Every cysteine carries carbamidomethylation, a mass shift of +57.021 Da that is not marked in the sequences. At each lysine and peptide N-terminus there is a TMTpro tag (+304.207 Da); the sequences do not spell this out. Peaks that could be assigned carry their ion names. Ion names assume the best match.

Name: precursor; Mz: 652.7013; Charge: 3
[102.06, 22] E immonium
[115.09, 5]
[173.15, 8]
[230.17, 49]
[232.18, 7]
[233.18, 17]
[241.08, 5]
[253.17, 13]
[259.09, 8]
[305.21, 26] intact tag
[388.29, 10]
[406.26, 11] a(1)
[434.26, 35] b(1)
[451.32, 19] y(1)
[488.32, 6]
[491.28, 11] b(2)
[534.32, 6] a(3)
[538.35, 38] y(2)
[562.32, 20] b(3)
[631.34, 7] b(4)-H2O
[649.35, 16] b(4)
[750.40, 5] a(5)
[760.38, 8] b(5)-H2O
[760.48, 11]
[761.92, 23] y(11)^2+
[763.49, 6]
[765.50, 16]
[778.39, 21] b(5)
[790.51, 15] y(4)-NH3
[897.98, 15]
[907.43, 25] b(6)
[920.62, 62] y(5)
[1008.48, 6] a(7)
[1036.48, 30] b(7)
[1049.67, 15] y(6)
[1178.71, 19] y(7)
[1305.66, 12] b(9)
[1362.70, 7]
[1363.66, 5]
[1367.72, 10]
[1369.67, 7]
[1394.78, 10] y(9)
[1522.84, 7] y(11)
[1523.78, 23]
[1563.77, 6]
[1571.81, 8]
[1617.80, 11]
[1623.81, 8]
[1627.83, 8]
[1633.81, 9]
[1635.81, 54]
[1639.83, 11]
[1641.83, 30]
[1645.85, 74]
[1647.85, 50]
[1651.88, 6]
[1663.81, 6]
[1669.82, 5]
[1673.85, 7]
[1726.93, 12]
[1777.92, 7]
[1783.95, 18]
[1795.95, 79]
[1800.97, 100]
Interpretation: EGASEEEIRLSK - 0.99
Mods: only the fixed ones
Monoisotopic mass: 1955.0821 Da
Precursor mass error: +0.0 ppm
Bond coverage: 10 of 11
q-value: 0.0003
From protein: Liver carboxylesterase 1 (CES1, P23141)
Protein's organism: Homo sapiens
Residues the ladder does not order: I8-R9

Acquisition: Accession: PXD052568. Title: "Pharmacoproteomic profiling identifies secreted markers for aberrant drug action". Sample origin: Homo sapiens. The sample was digested using trypsin.